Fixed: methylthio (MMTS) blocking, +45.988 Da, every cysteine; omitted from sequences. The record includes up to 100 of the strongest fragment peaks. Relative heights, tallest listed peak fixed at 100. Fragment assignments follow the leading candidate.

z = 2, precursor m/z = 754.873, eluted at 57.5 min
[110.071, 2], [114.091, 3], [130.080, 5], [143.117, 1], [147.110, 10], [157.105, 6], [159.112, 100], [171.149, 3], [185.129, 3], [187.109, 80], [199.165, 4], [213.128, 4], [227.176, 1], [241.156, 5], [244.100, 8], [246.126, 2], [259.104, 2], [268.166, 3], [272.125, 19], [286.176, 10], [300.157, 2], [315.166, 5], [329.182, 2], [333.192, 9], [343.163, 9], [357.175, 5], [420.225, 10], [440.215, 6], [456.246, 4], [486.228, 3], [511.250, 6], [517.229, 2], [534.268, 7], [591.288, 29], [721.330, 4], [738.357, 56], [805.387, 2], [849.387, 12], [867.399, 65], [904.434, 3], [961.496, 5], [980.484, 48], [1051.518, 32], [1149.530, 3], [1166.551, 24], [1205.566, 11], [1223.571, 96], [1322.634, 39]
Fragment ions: 159.112: a2 | 185.129: int AL | 187.109: b2 | 259.104: int GNS | 268.166: b3-H2O | 272.125: int VGD | 286.176: b3 | 300.157: int DAL | 333.192: y2 | 343.163: int VGDA | 357.175: int GDAL | 420.225: y3 | 440.215: b5-H2O | 511.250: b6-H2O | 534.268: y4 | 591.288: y5 | 721.330: y6-NH3 | 738.357: y6 | 849.387: y7-H2O | 867.399: y7 | 980.484: y8 | 1051.518: y9 | 1149.530: y10-NH3 | 1166.551: y10 | 1205.566: y11-H2O | 1223.571: y11 | 1322.634: y12
Best hit: SVVGDALEFGNSWK (high, 99%)
Modifications: none
Calculated mass: 1507.7307 Da
Explained intensity: 90%
Backbone bonds with an ion: 11 of 13
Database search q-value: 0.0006
Protein's organism: Homo sapiens
Residues whose order the peaks leave open: S1-V2, W13-K14

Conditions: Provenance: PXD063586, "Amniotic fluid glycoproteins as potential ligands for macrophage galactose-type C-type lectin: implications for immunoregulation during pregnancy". Source species: Homo sapiens. Experimental condition: material: amniotic fluid. Enzyme used for proteolysis: trypsin. MS instrument: Orbitrap Exploris 480.